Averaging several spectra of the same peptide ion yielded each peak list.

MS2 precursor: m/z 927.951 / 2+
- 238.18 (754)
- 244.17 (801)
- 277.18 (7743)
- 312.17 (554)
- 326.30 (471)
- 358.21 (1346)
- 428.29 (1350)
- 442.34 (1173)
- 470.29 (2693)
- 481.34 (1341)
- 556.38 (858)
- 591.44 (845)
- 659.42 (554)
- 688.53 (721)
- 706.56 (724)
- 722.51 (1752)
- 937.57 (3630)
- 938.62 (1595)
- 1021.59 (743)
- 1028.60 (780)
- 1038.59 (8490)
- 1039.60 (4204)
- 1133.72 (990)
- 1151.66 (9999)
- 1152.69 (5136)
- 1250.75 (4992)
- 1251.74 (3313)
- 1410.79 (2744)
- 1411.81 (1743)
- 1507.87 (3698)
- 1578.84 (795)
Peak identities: y2-18 (244.17) | b2 (277.18) | b4-17 (428.29) | y5-18 (591.44) | y6 (722.51) | y8 (937.57) | y8 M+1 (938.62) | y9-17 (1021.59) | y9 (1038.59) | y9 M+1 (1039.60) | b10 or y10-18 (1133.72) | y10 (1151.66) | y10 M+1 (1152.69) | y11 (1250.75) | y11 M+1 (1251.74) | y12 (1410.79) | y12 M+1 (1411.81) | y13 (1507.87) | y14 (1578.84)
Top candidate: FEAPC(cam)VLTNTLEFADK
Match confidence: 0.99
Mods: carbamidomethylation on C5
Chemical formula: C83H127N19O27S
Explained intensity: 84%
Bond coverage: 8 of 15

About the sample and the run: Material from Zea mays was analysed. Ion dissociation was performed by HCD. Low-resolution MS/MS; allow 0.5 m/z on fragment masses.